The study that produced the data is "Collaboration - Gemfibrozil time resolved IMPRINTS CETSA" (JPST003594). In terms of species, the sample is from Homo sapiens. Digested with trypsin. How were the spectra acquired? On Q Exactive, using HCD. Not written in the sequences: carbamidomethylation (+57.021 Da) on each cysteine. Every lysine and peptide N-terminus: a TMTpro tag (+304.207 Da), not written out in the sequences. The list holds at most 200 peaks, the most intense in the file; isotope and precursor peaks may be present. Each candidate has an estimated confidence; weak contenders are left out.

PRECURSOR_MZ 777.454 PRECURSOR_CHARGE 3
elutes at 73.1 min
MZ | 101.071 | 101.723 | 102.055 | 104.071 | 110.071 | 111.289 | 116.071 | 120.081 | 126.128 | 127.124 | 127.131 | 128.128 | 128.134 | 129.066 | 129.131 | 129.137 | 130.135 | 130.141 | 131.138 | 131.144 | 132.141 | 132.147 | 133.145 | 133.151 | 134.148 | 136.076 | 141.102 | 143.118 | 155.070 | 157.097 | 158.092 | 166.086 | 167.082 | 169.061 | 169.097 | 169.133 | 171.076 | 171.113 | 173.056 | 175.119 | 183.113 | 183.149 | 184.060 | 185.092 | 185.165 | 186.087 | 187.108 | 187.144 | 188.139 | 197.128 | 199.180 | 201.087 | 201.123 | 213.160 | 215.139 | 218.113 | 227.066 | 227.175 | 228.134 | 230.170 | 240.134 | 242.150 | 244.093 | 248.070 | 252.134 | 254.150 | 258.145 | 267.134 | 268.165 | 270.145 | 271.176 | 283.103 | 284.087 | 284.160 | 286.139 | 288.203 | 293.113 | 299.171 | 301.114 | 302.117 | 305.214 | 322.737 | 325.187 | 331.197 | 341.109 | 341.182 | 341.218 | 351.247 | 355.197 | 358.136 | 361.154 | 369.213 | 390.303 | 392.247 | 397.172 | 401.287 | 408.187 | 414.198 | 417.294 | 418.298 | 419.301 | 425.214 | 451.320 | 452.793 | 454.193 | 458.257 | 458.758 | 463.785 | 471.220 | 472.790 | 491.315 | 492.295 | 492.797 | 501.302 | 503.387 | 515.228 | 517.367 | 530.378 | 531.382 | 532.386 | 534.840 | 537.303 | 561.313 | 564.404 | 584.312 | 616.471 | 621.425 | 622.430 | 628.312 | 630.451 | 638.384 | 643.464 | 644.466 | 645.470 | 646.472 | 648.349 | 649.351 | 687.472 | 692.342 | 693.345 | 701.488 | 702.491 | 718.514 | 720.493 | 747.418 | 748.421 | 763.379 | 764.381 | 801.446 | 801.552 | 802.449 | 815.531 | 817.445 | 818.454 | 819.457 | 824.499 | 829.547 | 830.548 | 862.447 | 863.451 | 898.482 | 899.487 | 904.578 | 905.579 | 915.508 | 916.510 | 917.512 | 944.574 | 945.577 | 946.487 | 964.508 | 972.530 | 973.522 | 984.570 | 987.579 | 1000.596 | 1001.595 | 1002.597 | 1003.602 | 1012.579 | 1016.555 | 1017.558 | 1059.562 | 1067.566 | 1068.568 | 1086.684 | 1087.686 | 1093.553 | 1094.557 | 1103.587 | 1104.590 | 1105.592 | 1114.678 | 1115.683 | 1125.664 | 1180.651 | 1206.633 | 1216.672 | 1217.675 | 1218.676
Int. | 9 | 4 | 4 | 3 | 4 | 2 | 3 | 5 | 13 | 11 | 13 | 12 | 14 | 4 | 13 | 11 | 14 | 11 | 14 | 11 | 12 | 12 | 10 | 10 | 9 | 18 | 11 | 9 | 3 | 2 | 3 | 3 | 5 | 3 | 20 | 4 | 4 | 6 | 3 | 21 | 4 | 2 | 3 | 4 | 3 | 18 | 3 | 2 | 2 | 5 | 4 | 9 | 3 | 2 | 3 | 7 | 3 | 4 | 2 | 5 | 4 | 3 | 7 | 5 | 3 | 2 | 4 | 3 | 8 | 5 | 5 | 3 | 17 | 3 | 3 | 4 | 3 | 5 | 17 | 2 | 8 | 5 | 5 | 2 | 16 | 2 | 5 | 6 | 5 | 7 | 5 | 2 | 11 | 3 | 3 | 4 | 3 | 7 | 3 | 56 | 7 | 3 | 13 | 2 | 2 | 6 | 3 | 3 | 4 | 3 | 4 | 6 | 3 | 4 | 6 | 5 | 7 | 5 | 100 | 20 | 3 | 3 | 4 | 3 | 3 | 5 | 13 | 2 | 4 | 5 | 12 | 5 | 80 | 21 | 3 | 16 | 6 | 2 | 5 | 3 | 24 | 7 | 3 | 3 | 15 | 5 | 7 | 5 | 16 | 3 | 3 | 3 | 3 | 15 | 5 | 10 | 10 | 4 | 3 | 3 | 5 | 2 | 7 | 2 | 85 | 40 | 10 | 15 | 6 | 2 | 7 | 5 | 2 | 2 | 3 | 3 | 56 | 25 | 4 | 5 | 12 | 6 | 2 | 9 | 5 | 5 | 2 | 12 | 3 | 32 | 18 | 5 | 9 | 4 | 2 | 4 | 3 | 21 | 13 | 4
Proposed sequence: LIIGQN(deam)GILSTPAVSCIIR
Confidence in the match: confident, 99%
Other contenders: none in contention
Mods: deamidation on N6; Elemental formula: C97[13C]7H181N25[15N]2O30S; Calculated mass: 2329.3364 Da; Intensity explained: 73%; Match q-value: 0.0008; Source protein: Phosphoglucomutase-like protein 5 (PGM5, Q15124); Residues: 91-109; Protein's organism: Homo sapiens
Peak identities: 175.12 y1 +R | 288.20 y2 +I | 401.29 y3 +I | 561.31 y4 +C | 648.35 y5 +S | 747.42 y6 +V | 818.45 y7 +A | 915.51 y8 +P | 458.26 y8^2 | 1016.56 y9 +T | 1103.59 y10 +S | 1216.67 y11 +L | 418.30 b1 +L | 531.38 b2 +I | 644.47 b3 +I | 701.49 b4 +G | 829.55 b5 +Q | 944.57 b6 +N(deam) | 1001.60 b7 +G | 1114.68 b8 +I | 158.09 y1-17 | 271.18 y2-17 | 898.48 y8-17 | 984.57 b7-17 | 390.30 a1 | 503.39 a2 | 616.47 a3 | 801.55 a5 | 1086.68 a8 | 141.10 internal PA-28 | 143.12 internal IG-28 | 169.10 internal PA | 171.11 internal IG | 173.06 internal N(deam)G | 183.11 internal LS-18 | 186.09 internal GQ | 187.11 internal VS | 199.18 internal II-28 | 201.12 internal LS | 227.18 internal II | 240.13 internal AVS-18 | 244.09 internal QN(deam) | 248.07 internal SC | 252.13 internal TPA-18 | 258.15 internal AVS | 268.17 internal PAV | 270.15 internal TPA | 286.14 internal N(deam)GI | 299.17 internal IGQ | 301.11 internal GQN(deam) | 355.20 internal PAVS | 358.14 internal GQN(deam)G | 361.15 internal SCI | 369.21 internal TPAV | 414.20 internal IGQN(deam) | 515.23 internal PAVSC | 628.31 internal PAVSCI | 101.07 imm. Q | 305.21 tag ion | 126.13 reporter | 127.12 reporter | 127.13 reporter | 128.13 reporter | 128.13 reporter | 129.13 reporter | 129.14 reporter | 130.14 reporter | 130.14 reporter | 131.14 reporter | 131.14 reporter | 132.14 reporter | 132.15 reporter | 133.15 reporter | 133.15 reporter | 134.15 reporter | 302.12 internal GQN(deam) iso1 | 419.30 b1 iso1 | 458.76 y8^2 iso1 | 532.39 b2 iso1 | 645.47 b3 iso1 | 646.47 b3 iso2 | 649.35 y5 iso1 | 702.49 b4 iso1 | 748.42 y6 iso1 | 819.46 y7 iso1 | 830.55 b5 iso1 | 899.49 y8-17 iso1 | 916.51 y8 iso1 | 917.51 y8 iso2 | 945.58 b6 iso1 | 1002.60 b7 iso1 | 1003.60 b7 iso2 | 1017.56 y9 iso1 | 1087.69 a8 iso1 | 1104.59 y10 iso1 | 1105.59 y10 iso2 | 1115.68 b8 iso1 | 1217.68 y11 iso1 | 1218.68 y11 iso2